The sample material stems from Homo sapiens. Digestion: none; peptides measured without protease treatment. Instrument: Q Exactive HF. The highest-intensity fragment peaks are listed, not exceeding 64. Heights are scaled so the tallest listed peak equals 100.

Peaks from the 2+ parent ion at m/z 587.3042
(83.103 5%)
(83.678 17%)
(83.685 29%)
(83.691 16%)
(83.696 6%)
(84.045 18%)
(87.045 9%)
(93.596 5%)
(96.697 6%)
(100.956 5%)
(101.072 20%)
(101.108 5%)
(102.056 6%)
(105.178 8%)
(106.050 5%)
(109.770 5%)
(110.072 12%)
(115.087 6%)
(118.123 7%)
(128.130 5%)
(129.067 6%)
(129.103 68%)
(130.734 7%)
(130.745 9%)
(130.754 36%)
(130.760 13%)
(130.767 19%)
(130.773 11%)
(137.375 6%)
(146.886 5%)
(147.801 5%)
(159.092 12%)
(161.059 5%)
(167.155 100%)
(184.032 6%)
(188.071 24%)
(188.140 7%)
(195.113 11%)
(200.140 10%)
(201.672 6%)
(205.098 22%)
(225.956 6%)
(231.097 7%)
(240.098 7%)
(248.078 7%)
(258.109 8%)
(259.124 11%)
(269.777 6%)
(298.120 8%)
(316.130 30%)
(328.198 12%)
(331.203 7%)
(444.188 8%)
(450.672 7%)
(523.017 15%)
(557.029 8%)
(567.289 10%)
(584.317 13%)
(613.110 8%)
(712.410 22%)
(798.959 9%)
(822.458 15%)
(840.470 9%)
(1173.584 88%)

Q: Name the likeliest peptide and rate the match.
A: KAQQQKQEW
Assignment confidence: 99%

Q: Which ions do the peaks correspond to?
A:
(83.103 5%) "unknown"
(83.678 17%) "unknown"
(83.685 29%) "unknown"
(83.691 16%) "unknown"
(83.696 6%) "unknown"
(84.045 18%) "imm. E-18"
(87.045 9%) "unknown"
(93.596 5%) "unknown"
(96.697 6%) "unknown"
(100.956 5%) "unknown"
(101.072 20%) "imm. Q"
(101.108 5%) "a1"
(102.056 6%) "imm. E"
(105.178 8%) "unknown"
(106.050 5%) "unknown"
(109.770 5%) "unknown"
(110.072 12%) "unknown"
(115.087 6%) "unknown"
(118.123 7%) "unknown"
(128.130 5%) "unknown"
(129.067 6%) "unknown"
(129.103 68%) "unknown"
(130.734 7%) "unknown"
(130.745 9%) "unknown"
(130.754 36%) "unknown"
(130.760 13%) "unknown"
(130.767 19%) "unknown"
(130.773 11%) "unknown"
(137.375 6%) "unknown"
(146.886 5%) "unknown"
(147.801 5%) "unknown"
(159.092 12%) "imm. W"
(161.059 5%) "unknown"
(167.155 100%) "unknown"
(184.032 6%) "unknown"
(188.071 24%) "unknown"
(188.140 7%) "unknown"
(195.113 11%) "unknown"
(200.140 10%) "b2"
(201.672 6%) "unknown"
(205.098 22%) "y1"
(225.956 6%) "unknown"
(231.097 7%) "unknown"
(240.098 7%) "unknown"
(248.078 7%) "unknown"
(258.109 8%) "unknown"
(259.124 11%) "unknown"
(269.777 6%) "unknown"
(298.120 8%) "unknown"
(316.130 30%) "y2-18"
(328.198 12%) "b3"
(331.203 7%) "unknown"
(444.188 8%) "y3-18"
(450.672 7%) "unknown"
(523.017 15%) "unknown"
(557.029 8%) "unknown"
(567.289 10%) "b5-17"
(584.317 13%) "b5"
(613.110 8%) "unknown"
(712.410 22%) "b6"
(798.959 9%) "unknown"
(822.458 15%) "b7-18"
(840.470 9%) "b7"
(1173.584 88%) "unknown"

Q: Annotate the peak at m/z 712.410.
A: That peak, m/z 712.410, is b6: the first 6 residues (KAQQQK), charge 1+.

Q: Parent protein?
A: Thioredoxin domain-containing protein 9 (TXNDC9, O14530), residues 57 to 65.

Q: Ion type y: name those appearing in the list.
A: y1.

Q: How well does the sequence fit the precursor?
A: Calculation gives m/z 587.3042, hence an error of 0.0 ppm.